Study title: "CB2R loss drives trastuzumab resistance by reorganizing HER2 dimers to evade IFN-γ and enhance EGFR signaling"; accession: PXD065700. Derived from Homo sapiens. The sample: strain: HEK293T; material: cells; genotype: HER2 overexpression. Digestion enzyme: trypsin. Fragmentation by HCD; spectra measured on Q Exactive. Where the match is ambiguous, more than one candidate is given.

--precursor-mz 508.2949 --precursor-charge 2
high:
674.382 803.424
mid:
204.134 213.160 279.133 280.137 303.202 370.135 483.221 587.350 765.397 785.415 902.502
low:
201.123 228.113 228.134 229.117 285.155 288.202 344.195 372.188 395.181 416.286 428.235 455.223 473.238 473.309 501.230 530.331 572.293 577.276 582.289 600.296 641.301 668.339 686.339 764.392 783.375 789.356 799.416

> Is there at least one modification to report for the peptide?
No reportable modification.

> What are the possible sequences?
IVEEERLK 95%

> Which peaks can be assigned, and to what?
b(2) at 213.16, y(5) at 674.38, y(6)-H2O at 785.42, y(6) at 803.42, y(7) at 902.50